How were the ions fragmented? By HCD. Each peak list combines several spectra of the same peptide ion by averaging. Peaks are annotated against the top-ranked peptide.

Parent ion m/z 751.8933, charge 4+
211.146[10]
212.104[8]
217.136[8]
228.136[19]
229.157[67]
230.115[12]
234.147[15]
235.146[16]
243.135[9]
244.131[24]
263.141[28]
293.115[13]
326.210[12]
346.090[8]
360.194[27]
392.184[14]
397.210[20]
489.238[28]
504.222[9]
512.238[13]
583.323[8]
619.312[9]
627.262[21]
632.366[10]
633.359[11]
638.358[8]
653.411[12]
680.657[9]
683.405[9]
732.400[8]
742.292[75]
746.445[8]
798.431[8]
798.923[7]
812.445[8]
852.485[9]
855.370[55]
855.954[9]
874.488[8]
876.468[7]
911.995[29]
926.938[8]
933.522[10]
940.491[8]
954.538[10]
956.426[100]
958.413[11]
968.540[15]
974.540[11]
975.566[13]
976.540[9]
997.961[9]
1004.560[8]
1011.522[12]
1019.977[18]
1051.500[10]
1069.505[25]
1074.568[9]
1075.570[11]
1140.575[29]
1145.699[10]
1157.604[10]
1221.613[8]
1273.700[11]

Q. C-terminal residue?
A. Lysine [K].

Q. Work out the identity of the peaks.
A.
234.147: y2
397.210: y3
512.238: y4
627.262: y5
742.292: y6
855.370: y7
956.426: y8
1069.505: y9
228.136: b3
619.312: b6
732.400: b7
940.491: b9
1011.522: b10
1140.575: b11
911.995: b18++
968.540: b19++
1051.500: y9-H2O
1221.613: y11-H2O
874.488: b17-H2O++
243.135: internal LE
293.115: internal YE
346.090: internal DDD
392.184: internal YEV

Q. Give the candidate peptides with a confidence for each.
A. GGIYEVLAHAEKLALEAGLLTLDDDYSK - 0.99

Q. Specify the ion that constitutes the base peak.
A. The m/z 956.426 peak is y8, meaning the last 8 residues (TLDDDYSK), charge 1+.